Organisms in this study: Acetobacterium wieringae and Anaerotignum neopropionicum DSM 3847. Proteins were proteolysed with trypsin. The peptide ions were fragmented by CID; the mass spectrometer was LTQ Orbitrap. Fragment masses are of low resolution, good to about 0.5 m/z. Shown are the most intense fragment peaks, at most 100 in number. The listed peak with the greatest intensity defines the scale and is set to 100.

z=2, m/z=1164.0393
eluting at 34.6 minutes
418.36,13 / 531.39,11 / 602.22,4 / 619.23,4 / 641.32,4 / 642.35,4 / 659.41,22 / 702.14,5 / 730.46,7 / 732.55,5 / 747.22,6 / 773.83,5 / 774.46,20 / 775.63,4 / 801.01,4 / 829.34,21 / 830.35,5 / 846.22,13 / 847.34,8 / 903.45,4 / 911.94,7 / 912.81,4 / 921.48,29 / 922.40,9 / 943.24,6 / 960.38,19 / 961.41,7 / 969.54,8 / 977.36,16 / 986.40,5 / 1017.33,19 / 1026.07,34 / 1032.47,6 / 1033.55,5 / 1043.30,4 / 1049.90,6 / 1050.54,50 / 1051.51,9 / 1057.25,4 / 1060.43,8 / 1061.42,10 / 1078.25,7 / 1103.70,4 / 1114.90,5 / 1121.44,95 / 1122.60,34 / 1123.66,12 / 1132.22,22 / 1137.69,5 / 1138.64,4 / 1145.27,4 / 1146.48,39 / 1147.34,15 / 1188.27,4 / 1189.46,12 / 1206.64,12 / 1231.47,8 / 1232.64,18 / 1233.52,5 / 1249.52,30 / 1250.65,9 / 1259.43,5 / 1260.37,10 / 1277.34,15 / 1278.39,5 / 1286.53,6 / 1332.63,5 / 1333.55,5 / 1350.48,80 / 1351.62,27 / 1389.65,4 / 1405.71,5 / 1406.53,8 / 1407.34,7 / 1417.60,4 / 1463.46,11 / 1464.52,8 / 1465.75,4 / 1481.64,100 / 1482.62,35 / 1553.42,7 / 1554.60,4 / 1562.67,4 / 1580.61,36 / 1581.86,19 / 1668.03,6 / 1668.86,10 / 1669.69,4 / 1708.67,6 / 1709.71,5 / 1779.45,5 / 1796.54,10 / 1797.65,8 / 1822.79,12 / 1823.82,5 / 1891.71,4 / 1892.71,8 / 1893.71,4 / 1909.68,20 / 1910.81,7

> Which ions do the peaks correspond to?
y3: 418.36
y4: 531.39
y5: 659.41
y6: 774.46
y7: 921.48
y8: 1050.54
y9: 1121.44
y10: 1249.52
y11: 1350.48
y12: 1481.64
y13: 1580.61
y14: 1708.67
y15: 1822.79
y15++: 911.94
y16++: 969.54
y17++: 1026.07
b5: 619.23
b6: 747.22
b7: 846.22
b8: 977.36
b10: 1206.64
b12: 1406.53
b14: 1668.86
b15: 1796.54
b16: 1909.68
y5-H2O: 641.32
y5-NH3: 642.35
y8-H2O: 1032.47
y10-H2O: 1231.47
y10-NH3: 1232.64
y11-H2O: 1332.63
y11-NH3: 1333.55
y12-H2O: 1463.46
y13-H2O: 1562.67
b5-NH3: 602.22
b6-NH3: 730.46
b7-NH3: 829.34
b8-NH3: 960.38
b9-H2O: 1060.43
b9-NH3: 1061.42
b10-NH3: 1189.46
b12-NH3: 1389.65
b16-H2O: 1891.71
b16-NH3: 1892.71
y6 isotope: 775.63
b7-NH3 isotope: 830.35
b7 isotope: 847.34
y7 isotope: 922.40
b8-NH3 isotope: 961.41
y8 isotope: 1051.51
y9 isotope: 1122.60
y10-NH3 isotope: 1233.52
y10 isotope: 1250.65
y11 isotope: 1351.62
b12 isotope: 1407.34
y12 isotope: 1482.62
b14 isotope: 1669.69
y14 isotope: 1709.71
b15 isotope: 1797.65
y15 isotope: 1823.82
b16-NH3 isotope: 1893.71
b16 isotope: 1910.81

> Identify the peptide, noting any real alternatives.
YILDNQVMTQAEM(+15.99)DQLNER - very high, 99%

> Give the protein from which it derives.
Thiamine pyrophosphate-dependent dehydrogenase E1 component subunit alpha (FXB42_07610, A0A5D0WQH5, Acetobacterium wieringae), residues 262 to 280.

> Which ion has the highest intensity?
Assignment for m/z 1481.64: y12, i.e. the last 12 residues (MTQAEMDQLNER), charge 1+.